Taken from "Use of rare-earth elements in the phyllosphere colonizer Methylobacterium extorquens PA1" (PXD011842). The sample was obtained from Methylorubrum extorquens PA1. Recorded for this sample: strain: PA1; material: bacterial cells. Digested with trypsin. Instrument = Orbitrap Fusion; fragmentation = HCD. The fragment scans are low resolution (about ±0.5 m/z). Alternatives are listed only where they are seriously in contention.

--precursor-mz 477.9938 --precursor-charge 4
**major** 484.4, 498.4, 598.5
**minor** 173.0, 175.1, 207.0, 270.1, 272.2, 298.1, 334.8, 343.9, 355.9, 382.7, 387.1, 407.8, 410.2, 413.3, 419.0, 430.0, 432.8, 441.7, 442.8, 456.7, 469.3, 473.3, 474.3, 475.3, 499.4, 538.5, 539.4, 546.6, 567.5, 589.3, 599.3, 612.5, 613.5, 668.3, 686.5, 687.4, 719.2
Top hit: TC[Carbamidomethyl]RRPGPGLPMPDTTPR
Probability: 0.99
Modifications: carbamidomethylation on C2 | Formula: C79H133N27O24S2 | Precursor error: +0.1 ppm | Bond coverage: 7 of 16 | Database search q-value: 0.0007 | Residues the ladder does not order: T1-G8, P10-M11
What each peak is: 498.4 is b9^2+, 612.5 is b11^2+, 474.3 is y4, 343.9 is y6^2+, 441.7 is b8^2+, 686.5 is y6, 589.3 is y5, 475.3 is y4 M+1, 687.4 is y6 M+1, 175.1 is y1, 272.2 is y2